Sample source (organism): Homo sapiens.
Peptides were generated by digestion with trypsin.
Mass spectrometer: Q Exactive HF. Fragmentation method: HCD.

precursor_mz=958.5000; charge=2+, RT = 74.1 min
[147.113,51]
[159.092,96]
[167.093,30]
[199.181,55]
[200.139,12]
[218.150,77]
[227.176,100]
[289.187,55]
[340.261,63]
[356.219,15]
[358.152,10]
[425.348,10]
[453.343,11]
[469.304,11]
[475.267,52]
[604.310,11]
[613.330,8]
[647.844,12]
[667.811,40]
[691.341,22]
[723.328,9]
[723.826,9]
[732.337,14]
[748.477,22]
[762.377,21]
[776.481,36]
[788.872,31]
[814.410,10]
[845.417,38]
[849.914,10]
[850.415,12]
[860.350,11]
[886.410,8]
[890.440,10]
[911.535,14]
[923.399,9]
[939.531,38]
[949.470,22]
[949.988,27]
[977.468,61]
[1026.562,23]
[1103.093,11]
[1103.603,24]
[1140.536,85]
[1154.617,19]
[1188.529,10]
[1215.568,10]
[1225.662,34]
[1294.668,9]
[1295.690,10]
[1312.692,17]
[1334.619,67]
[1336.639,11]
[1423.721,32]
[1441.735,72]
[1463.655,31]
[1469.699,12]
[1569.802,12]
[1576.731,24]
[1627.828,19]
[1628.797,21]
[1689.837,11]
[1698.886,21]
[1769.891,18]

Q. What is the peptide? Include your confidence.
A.
1) LIILEH[+57.0215]YSQASEWAAK: strong

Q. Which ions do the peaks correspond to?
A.
147.113: y1
159.092: imm. W
199.181: a2
200.139: y2-H2O
218.150: y2
227.176: b2
289.187: y3
340.261: b3
356.219: internal ILE
358.152: internal H[+57.0215]Y
425.348: a4
453.343: b4
469.304: internal IILE
475.267: y4
604.310: y5
613.330: b10++
647.844: b11-H2O++
667.811: y11++
691.341: y6
723.328: y12-H2O++
723.826: y12-NH3++
732.337: y12++
762.377: y7
788.872: y13++
814.410: b13++
845.417: y14++
890.440: y8
911.535: a7
939.531: b7
949.988: precursor-NH3++
977.468: y9
1026.562: b8
1140.536: y10
1154.617: b9
1225.662: b10
1294.668: b11-H2O
1312.692: b11
1334.619: y11
1423.721: b12-H2O
1441.735: b12
1463.655: y12
1576.731: y13
1627.828: b13
1689.837: y14
1769.891: b15